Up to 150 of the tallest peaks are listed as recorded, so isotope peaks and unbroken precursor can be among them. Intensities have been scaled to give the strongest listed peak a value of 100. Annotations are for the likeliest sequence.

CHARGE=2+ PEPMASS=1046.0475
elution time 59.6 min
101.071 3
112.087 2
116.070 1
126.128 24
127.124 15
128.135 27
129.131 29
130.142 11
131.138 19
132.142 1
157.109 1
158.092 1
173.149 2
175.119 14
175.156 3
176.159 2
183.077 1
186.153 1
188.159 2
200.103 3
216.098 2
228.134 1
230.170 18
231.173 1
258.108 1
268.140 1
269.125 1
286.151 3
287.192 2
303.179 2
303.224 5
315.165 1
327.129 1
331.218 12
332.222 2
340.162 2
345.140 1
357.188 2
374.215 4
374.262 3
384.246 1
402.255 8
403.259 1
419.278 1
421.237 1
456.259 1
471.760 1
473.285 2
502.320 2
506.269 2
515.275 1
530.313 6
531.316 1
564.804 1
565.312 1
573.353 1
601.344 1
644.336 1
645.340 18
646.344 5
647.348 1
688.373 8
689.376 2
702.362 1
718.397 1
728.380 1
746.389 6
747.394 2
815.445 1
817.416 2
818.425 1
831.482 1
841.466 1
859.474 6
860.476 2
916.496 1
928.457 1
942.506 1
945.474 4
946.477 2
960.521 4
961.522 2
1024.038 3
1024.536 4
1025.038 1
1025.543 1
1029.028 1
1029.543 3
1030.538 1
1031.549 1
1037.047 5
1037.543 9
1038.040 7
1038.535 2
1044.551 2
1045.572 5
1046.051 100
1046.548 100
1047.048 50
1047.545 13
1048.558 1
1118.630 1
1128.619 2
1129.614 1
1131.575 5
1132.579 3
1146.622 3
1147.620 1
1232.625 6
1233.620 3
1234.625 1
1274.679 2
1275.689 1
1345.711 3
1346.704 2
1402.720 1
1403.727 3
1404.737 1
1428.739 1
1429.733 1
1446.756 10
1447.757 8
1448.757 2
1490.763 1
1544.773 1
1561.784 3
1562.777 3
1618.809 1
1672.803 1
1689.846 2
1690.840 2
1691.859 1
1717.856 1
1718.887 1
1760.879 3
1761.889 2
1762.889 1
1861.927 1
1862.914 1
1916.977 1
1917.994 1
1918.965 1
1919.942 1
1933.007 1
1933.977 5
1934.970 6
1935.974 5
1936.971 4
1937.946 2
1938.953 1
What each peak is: 175.119 y1, 303.179 y2, 374.215 y3, 473.285 y4, 601.344 y5, 688.373 y6, 817.416 y7, 945.474 y8, 1131.575 y10, 1232.625 y11, 1345.711 y12, 1446.756 y13, 1561.784 y14, 1689.846 y15, 1760.879 y16, 331.218 b1, 402.255 b2, 530.313 b3, 645.340 b4, 746.389 b5, 859.474 b6, 960.521 b7, 1146.622 b9, 1274.679 b10, 1403.727 b11, 1490.763 b12, 1618.809 b13, 1916.977 b16, 157.109 y1-18, 158.092 y1-17, 286.151 y2-17, 357.188 y3-17, 456.259 y4-17, 928.457 y8-17, 1428.739 y13-18, 1672.803 y15-17, 384.246 b2-18, 728.380 b5-18, 841.466 b6-18, 942.506 b7-18, 1029.543 b8-18, 1128.619 b9-18, 303.224 a1, 374.262 a2, 502.320 a3, 718.397 a5, 831.482 a6, 1118.630 a9, 1037.047 precursor-18(2+), 1037.543 precursor-17(2+), 1046.051 precursor(2+), 200.103 int. AQ, 216.098 int. SQ, 228.134 int. VQ, 258.108 int. QE, 315.165 int. SVQ, 327.129 int. QDT-18, 345.140 int. QDT, 101.071 immonium Q, 112.087 immonium R-17, 230.170 intact tag, 126.128 tag reporter, 127.124 tag reporter, 128.135 tag reporter, 129.131 tag reporter, 130.142 tag reporter, 131.138 tag reporter, 132.142 tag reporter isotope, 231.173 intact tag isotope, 332.222 b1 isotope, 403.259 b2 isotope, 531.316 b3 isotope, 646.344 b4 isotope, 647.348 b4 2nd isotope, 689.376 y6 isotope, 747.394 b5 isotope, 818.425 y7 isotope, 860.476 b6 isotope, 946.477 y8 isotope, 961.522 b7 isotope, 1030.538 b8-18 isotope, 1031.549 b8-18 2nd isotope, 1038.040 precursor-17(2+) isotope, 1038.535 precursor-17(2+) 2nd isotope, 1046.548 precursor(2+) isotope, 1047.048 precursor(2+) 2nd isotope, 1047.545 precursor(2+) 3rd isotope, 1129.614 b9-18 isotope, 1132.579 y10 isotope, 1147.620 b9 isotope, 1233.620 y11 isotope, 1234.625 y11 2nd isotope, 1275.689 b10 isotope, 1346.704 y12 isotope, 1404.737 b11 isotope, 1429.733 y13-18 isotope, 1447.757 y13 isotope, 1448.757 y13 2nd isotope, 1562.777 y14 isotope, 1690.840 y15 isotope, 1761.889 y16 isotope, 1762.889 y16 2nd isotope, 1917.994 b16 isotope
Peptide call: [+229.1629]-TAQDTLTSVQESQVAQR
Confidence in the match: 99%
Mods: a TMT 6/10/11-plex tag on the N-terminus
Molecular formula: C83[13C]4H148N25[15N]O33
Monoisotopic mass: 2090.0807 Da
Error: -0.1 ppm
Explained intensity: 89%
Backbone bonds with an ion: 15 of 16
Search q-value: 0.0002
Neutral mass: 2090.080 Da
Residues whose order the peaks leave open: S8-V9

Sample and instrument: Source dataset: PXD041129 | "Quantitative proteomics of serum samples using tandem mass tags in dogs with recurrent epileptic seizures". The sample was obtained from Canis lupus. Proteins were proteolysed with trypsin. MS instrument: Q Exactive.